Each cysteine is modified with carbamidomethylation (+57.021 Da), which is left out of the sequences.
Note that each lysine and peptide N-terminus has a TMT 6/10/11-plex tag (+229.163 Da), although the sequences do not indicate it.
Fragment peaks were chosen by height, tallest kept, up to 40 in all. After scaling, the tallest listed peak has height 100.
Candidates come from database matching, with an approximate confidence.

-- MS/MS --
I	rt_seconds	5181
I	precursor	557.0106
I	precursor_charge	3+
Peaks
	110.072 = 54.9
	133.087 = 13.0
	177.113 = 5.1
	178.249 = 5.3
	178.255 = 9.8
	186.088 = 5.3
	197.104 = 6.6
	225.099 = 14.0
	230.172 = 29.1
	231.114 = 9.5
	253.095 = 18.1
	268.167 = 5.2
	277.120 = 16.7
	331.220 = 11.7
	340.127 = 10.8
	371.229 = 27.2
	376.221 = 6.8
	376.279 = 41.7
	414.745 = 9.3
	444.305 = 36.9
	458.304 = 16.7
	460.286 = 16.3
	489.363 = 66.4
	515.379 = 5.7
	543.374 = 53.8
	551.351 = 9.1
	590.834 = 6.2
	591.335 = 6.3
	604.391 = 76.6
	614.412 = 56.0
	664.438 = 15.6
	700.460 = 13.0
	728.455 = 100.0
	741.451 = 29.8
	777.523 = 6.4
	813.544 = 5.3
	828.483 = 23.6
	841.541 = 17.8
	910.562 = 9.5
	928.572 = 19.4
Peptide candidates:
1) TLVANISHDLK [confident]
Mods: only the fixed ones | Calculated mass: 1667.9976 Da | Error: +7.4 ppm | Explained intensity: 86% | Cleavages seen: 10 of 10 | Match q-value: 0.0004 | From protein: histidine kinase (Dhaf_1528, B8FP55) | Taxon: Desulfitobacterium hafniense | Measured neutral mass: 1668.010 Da
Interpreted peaks: imm. H (110.07); internal-AN (186.09); internal-SH-CO (197.10); internal-SH (225.10); cleaved tag (230.17); internal-HD (253.10); b1 (331.22); internal-SHD (340.13); y4²⁺ (371.23); y8³⁺ (376.22); y1 (376.28); y5²⁺ (414.75); b2 (444.31); y2 (489.36); a3 (515.38); b3 (543.37); b9²⁺ (590.83); b9²⁺ isotope (591.34); y3 (604.39); b4 (614.41); a5 (700.46); b5 (728.46); y4 (741.45); a6 (813.54); y5 (828.48); b6 (841.54); b7-H2O (910.56); b7 (928.57)

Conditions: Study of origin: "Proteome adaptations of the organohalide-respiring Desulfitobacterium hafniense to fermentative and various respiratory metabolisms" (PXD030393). This sample is of Desulfitobacterium hafniense DCB-2 origin. Experimental condition: strain: DCB-2; material: cells; extract: OFF-Gel peptide fraction; fraction: 09. Proteolysis: trypsin. Instrument: Orbitrap Fusion Lumos (fragmentation by HCD).